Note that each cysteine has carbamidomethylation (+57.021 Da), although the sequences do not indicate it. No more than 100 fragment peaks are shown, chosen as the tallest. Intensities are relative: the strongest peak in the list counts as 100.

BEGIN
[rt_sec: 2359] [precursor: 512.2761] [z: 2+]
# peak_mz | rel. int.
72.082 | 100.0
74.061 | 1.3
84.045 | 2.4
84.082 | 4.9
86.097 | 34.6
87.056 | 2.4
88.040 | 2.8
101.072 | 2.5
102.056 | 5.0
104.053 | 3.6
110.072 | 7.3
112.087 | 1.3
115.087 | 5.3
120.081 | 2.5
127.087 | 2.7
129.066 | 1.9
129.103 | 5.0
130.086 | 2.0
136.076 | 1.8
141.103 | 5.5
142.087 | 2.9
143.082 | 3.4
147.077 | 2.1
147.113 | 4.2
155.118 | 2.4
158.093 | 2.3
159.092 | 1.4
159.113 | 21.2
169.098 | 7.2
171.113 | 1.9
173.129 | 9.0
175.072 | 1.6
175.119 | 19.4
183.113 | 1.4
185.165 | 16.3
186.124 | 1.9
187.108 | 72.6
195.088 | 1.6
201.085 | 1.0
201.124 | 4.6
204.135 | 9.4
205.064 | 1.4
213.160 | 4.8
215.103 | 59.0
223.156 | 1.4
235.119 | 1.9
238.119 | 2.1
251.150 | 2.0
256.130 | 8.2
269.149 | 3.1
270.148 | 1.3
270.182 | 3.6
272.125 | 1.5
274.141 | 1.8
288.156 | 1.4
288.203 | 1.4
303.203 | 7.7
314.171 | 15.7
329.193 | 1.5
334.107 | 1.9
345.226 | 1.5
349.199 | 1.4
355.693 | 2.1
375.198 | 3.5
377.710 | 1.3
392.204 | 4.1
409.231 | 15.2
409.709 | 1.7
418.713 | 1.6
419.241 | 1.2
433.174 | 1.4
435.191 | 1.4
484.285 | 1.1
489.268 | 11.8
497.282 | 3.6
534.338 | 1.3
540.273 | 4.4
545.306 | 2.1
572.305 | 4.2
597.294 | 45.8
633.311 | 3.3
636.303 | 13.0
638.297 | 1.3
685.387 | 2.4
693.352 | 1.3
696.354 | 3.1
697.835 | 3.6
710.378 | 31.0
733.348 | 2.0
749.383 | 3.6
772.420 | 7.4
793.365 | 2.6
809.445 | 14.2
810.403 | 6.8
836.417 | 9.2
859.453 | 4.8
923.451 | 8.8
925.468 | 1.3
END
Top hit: DVVIGMPHR, 0.99
Elemental formula: C44H74N14O12S | Monoisotopic mass: 1022.5331 Da | Error: +4.4 ppm | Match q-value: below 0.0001 | Source protein: 2-oxoglutarate dehydrogenase E1 component (Pden_0555, A1AZH3) | Organism: Paracoccus denitrificans
Annotation: 72.082 immonium V, 86.097 immonium L/I, 88.040 a1, 104.053 immonium M, 110.072 immonium H, 112.087 immonium R-NH3, 158.093 y1-NH3, 171.113 int. IG, 175.119 y1, 185.165 int. VI-CO, 187.108 a2, 213.160 int. VI, 215.103 b2, 235.119 int. PH, 270.182 int. VIG, 314.171 b3, 355.693 y6(2+), 392.204 y3-NH3, 409.231 y3, 540.273 y4, 597.294 y5, 693.352 y6-NH3, 710.378 y6, 809.445 y7
Probably mixed in: VSSLM(ox)GEVGK, 2+, precursor 511.76. Ions: 147.113 y1, 204.135 y2, 274.141 b3, 303.203 y3, 489.268 y5, 636.303 y6, 749.383 y7, 836.417 y8, 923.451 y9

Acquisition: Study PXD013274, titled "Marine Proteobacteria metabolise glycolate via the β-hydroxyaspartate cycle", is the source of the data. The sample originates from Paracoccus denitrificans PD1222. Recorded for this sample: strain: PD1222; material: cells; time: mid-exponential phase; extract: SDS lysate, tryptic peptides (SP3). Proteolysis was carried out with trypsin. These spectra were measured on Q Exactive.